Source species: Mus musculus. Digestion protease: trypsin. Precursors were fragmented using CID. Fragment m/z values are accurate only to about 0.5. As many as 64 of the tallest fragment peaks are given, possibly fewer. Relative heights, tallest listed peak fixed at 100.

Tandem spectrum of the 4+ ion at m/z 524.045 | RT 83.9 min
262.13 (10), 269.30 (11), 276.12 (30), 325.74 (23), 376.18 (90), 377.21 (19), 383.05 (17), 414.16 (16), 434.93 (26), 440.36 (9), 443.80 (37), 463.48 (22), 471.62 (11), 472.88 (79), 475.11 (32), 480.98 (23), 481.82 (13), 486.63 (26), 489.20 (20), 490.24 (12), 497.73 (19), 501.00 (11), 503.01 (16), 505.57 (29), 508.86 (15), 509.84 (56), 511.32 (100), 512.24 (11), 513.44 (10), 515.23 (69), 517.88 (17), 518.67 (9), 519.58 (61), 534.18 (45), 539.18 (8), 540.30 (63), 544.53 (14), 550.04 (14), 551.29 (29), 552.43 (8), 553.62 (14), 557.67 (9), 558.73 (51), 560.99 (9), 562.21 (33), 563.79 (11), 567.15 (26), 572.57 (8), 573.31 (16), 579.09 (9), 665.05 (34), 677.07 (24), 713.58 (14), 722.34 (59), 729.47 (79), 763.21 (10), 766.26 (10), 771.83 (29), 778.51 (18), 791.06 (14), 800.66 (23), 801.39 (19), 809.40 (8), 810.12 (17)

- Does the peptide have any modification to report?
  Yes, the peptide is modified: a TMT 6/10/11-plex tag on the N-terminus and a TMT 6/10/11-plex tag on K14.

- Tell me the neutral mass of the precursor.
  Neutral mass = 4 × (m/z − 1.00728) = 2092.151 Da.

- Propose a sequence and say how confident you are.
  [TMT6plex]-ALHVDITHWNDSVK[TMT6plex]
Confidence: very strong

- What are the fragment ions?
    276.12 b3^2+
  325.74 b4^2+
  376.18 y1
  377.21 y1 iso1
  414.16 b2
  443.80 y9^3+
  472.88 b10^3+
  475.11 y2
  511.32 b11^3+
  519.58 precursor-H2O^4+
  540.30 b12^3+
  551.29 b3
  552.43 b3 iso1
  557.67 y7^2+
  558.73 b8^2+
  562.21 y3
  665.05 y9^2+
  677.07 y4
  722.34 y10^2+
  766.26 b11^2+
  771.83 y11^2+

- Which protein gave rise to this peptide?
  Dihydropyrimidinase-related protein 3 (Dpysl3, Q62188), residues 136 to 149.

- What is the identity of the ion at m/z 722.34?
  m/z 722.34 is assigned as y10^2+, that is, the last 10 residues (DITHWNDSVK), charge 2+.

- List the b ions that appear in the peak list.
  b2, b3, b4, b8, b10, b11 and b12.

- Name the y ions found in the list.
  y1, y2, y3, y4, y7, y9, y10 and y11.